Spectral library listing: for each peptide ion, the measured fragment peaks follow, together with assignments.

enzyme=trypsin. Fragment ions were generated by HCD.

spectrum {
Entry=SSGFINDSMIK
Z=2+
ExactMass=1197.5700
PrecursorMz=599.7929
        Mass     Relative   assignment
      84.045        16.47
      84.081        14.72     Imm-K-17
      86.097       100.00      Imm-L/I
      87.056         7.59        Imm-N
     101.071         9.99
     102.055        21.95
     104.053        12.35        Imm-M
     110.072        12.49
     120.081        83.64        Imm-F
     129.066        17.52
     129.102        18.51        y1-18
     130.086        14.67        y1-17
     136.076        21.36
     141.102         4.24
     143.118         4.36
     147.077        38.60           a2
     147.113        26.59           y1
     157.061        16.65        b2-18
     169.060         4.74
     169.097         4.17
     171.113         4.55
     173.129         4.35
     175.072        26.34           b2
     175.119        12.11
     177.102        27.08 internal GF-28
     183.149         3.81
     185.165         8.53
     187.144        17.02
     199.180         7.20
     201.124         7.65
     205.098         7.42  internal GF
     213.161         4.64
     214.082        34.40        b3-18
     215.139         6.65
     219.079         3.70  internal SM
     228.134         4.24  internal IN
     230.078         6.59  internal ND
     232.093        17.96           b3
     233.165         9.19 internal FI-28
     249.160         4.80
     260.197        10.93           y2
     261.158         3.86  internal FI
     283.140         4.74
     292.129         5.82 internal SGF
     299.099         8.71 internal NDS-18
     317.108         6.53 internal NDS
     333.156         5.90
     351.167        23.07           a4
     361.151         3.69        b4-18
     379.161         7.20           b4
     391.237         5.59           y3
     430.139         5.89
     448.150         6.77 internal NDSM
     478.270        14.59           y4
     561.237         5.99
     593.295        11.15           y5
     690.312         5.93        y6-17
     707.340        45.17           y6
     714.367         6.79
     820.424        41.16           y7
     828.409         4.50
     967.489         6.12           y8
     982.492         4.83
    1024.515        18.48           y9
}
P(correct): 0.99

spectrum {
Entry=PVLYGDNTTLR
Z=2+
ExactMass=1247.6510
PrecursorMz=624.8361
        Mass     Relative   assignment
      87.056         9.90        Imm-N
      88.040         4.63        Imm-D
     101.071        11.94
     102.056         8.75
     110.072        23.45
     112.088         3.69     Imm-R-17
     116.949         3.58
     120.081        43.63
     129.102         9.78
     130.087         4.45
     136.076        20.18        Imm-Y
     147.113         7.65
     158.093         4.50        y1-17
     169.134       100.00           a2
     169.148         4.57
     171.113         3.50
     173.129         4.94
     175.119        23.27           y1
     181.097         4.06
     184.072         5.61
     185.165         4.76 internal VL-28
     187.144         9.91 internal TL-28
     197.111         4.33
     197.129        71.48           b2
     199.072         5.75
     201.123         5.08
     212.067         6.58
     213.161         4.00  internal VL
     215.139        10.41  internal TL
     217.082         3.52
     225.044         6.12
     229.093         8.69
     233.165         9.44
     239.095         7.87
     243.135         7.23
     245.132         5.39
     249.160         7.62
     258.145         4.84
     261.158         3.48
     279.134        52.34
     288.204         4.23           y2
     310.213        14.81           b3
     327.094         4.55
     341.219         4.37
     344.119         5.12
     358.161         3.88
     445.281         4.50
     509.285         3.55
     560.304         7.48
     604.344        17.22           y5
     608.316         4.09
     619.638         3.81
     659.368        12.46
     669.392        10.03
     719.368         4.43           y6
     732.334         4.91
     732.833         5.62
     758.448         4.18
     776.391        30.18           y7
     807.358         3.89
     905.508         3.50
     939.454        42.41           y8
    1052.538        56.05           y9
    1151.599         8.16          y10
}
P(correct): 0.99

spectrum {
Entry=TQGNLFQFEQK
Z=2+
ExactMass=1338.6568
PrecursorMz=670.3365
        Mass     Relative   assignment
     101.071        19.12        Imm-Q
     102.056        11.22        Imm-E
     110.072         6.13
     119.082       100.00
     120.081        23.43        Imm-F
     129.066         8.97
     129.102        19.96        y1-18
     130.087        12.00        y1-17
     136.076         9.00
     147.113        20.67           y1
     169.061         6.54
     172.071         6.41  internal GN
     178.050         5.79
     186.088         7.98  internal QG
     195.075        28.00
     200.140         4.73
     202.119         8.94           a2
     212.103        10.46        b2-18
     213.087         6.16        b2-17
     215.139         6.96
     230.114        58.20           b2
     240.134         9.09
     257.161        15.08        y2-18
     258.145        23.63        y2-17
     275.171        19.23           y2
     276.134        14.03  internal FQ
     277.117         6.99  internal FE
     283.104        11.49
     285.156        11.99 internal GNL
     287.135        11.69           b3
     294.156         8.26
     323.099         5.25
     339.166         6.37
     348.129         6.53
     351.167         6.67
     356.156         5.46
     357.180         6.10
     368.192         6.22
     369.179         4.86
     384.152         7.21        b4-17
     386.203        19.96        y3-18
     396.189         7.20
     401.178         6.67           b4
     404.215        14.01           y3
     405.174         8.30 internal QFE
     432.226         4.74 internal GNLF
     461.214         5.74
     498.235         6.38
     543.263         6.88
     551.283        32.71           y4
     552.296         7.21
     610.807         5.62     y10-18^2
     644.308         5.12        b6-17
     661.329         8.06           b6
     662.319        14.93        y5-17
     679.341        17.75           y5
     699.306         5.30
     742.445        10.72
     826.410        38.84           y6
     836.395         6.57
     939.499        13.06           y7
    1053.541         6.16           y8
    1093.527         7.83        y9-17
    1110.558        44.87           y9
}
P(correct): 0.99

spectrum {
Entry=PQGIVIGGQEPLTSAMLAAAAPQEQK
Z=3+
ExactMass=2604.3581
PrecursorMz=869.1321
        Mass     Relative   assignment
     183.150         9.67 internal PL-28
     185.129         5.85  internal LA
     187.145         8.52
     201.124        17.50
     211.145         7.20  internal PL
     217.135         8.41
     226.119        21.72           b2
     227.103         6.30  internal EP
     229.119         8.81
     244.166         8.50
     245.131         6.77  internal ML
     257.161         6.64        y2-18
     258.144         6.14        y2-17
     275.172        10.50           y2
     283.139        11.43           b3
     286.139        28.12
     294.182        11.65 internal PLT-18
     312.193        11.36 internal PLT
     355.161        14.25 internal QEP
     357.177         7.53
     363.202         9.15
     368.230         7.95           a4
     386.205         7.49         y7^2
     396.225        20.81           b4
     452.250         6.32
     483.218        11.93 internal PQEQ
     490.266         8.53
     495.293        31.81           b5
     539.289         6.05
     539.797         7.94
     580.384         6.32           a6
     595.332        13.50
     608.379        43.07           b6
     629.326       100.00           y5
     636.847         6.43
     645.852        10.14
     646.358        13.66
     671.365        38.16
     680.367        12.76
     683.343         9.86        y6-17
     691.375        12.68
     700.364        48.78           y6
     715.885        36.65
     725.383         9.64
     771.403        41.85           y7
     790.413         6.13
     823.397         6.90
     842.442        46.63           y8
     850.480        12.72           b9
     854.420         6.04
     859.395        11.18
     913.470        37.84           y9
     979.523        55.52          b10
    1015.418         8.49
    1026.550        10.27          y10
    1059.531         6.17
    1137.618         7.15
    1140.620         6.24
    1189.653        15.43          b12
    1311.616         7.84
    1381.750        16.46
    1448.746         7.26
    1449.749        11.46
    1580.783         8.02
}
P(correct): 0.99

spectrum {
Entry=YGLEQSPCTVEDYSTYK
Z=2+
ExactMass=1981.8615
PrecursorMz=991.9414
        Mass     Relative   assignment
     138.055        11.32
     143.118         9.72 internal GL-28
     144.229         3.64
     145.051         5.87
     147.076         3.84
     147.113         7.20           y1
     154.122         3.63
     158.303         3.62
     161.381         4.20
     168.066         6.01
     171.113         6.25  internal GL
     174.161         5.65
     175.119         8.81
     186.076         7.34
     199.073         6.70
     201.070         6.99  internal PC
     204.087        13.79
     204.391         4.46
     215.140         9.47 internal LE-28
     216.099         6.92  internal QS
     221.092        29.20           b2
     240.098        19.93 internal EQ-18
     241.082         5.65
     243.134        15.05  internal LE
     258.108        17.00  internal EQ
     261.155         6.89
     284.104         5.53 internal PCT-18
     287.103         6.45
     289.157         6.87
     300.157         7.07 internal GLE
     302.117         7.17 internal PCT
     310.176         7.77           y2
     327.132         7.84
     334.177        28.93           b3
     411.223         8.40           y3
     419.157         7.97
     431.215         5.73
     435.224        11.32           a4
     463.220        22.71           b4
     488.220         7.53
     498.258        23.67           y4
     504.248         6.56
     591.276        13.15           b5
     607.292         6.64
     661.316        20.18           y5
     776.344        12.18           y6
     878.339         9.14
     905.396        19.48           y7
     960.020         7.30
     960.384         9.31
    1004.443        13.15           y8
    1105.501         9.81           y9
    1208.523        13.88          y10
    1275.609         7.57
    1305.571       100.00          y11
    1392.599        57.23          y12
    1394.585         8.15
    1422.018         9.19
    1503.632        17.02       y13-17
    1520.657        15.30          y13
    1650.705         9.41
}
P(correct): 0.99